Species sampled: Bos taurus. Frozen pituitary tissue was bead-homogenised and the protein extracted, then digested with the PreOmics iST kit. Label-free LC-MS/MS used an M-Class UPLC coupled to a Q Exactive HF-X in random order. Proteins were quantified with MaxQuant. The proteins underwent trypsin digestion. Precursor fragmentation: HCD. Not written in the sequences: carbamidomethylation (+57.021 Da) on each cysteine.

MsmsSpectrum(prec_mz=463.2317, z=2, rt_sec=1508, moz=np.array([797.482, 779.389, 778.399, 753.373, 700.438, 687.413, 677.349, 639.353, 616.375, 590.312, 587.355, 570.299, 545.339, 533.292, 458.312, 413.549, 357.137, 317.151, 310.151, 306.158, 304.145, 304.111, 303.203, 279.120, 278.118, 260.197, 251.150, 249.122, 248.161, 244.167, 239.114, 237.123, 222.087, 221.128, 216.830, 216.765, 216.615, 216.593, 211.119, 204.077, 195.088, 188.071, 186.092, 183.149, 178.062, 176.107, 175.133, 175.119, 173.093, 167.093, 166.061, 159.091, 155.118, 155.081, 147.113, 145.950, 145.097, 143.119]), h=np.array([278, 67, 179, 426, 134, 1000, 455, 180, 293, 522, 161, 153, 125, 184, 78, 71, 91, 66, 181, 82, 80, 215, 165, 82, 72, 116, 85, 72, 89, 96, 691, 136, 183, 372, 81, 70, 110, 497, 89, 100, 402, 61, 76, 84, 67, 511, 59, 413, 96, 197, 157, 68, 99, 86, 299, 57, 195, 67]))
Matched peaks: 590.312 = y5, 753.373 = y6, 175.119 = y1, 145.097 = a2, 533.292 = y4, 173.093 = b2, 155.081 = b2-H2O, 306.158 = y2
First choice: ATYGNIMR
Certainty: 95%
Modifications: none; Formula: C39H64N12O12S; Monoisotopic mass: 924.4487 Da; Precursor error: +0.1 ppm; Intensity explained: 18%; Bonds covered: 5 of 7; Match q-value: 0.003; Source protein: Laminin subunit alpha-2 (LAMA2, F1MMT2); Location: 1349-1356; Neutral mass: 924.449 Da; Residues whose order the peaks leave open: A1-T2, N5-I6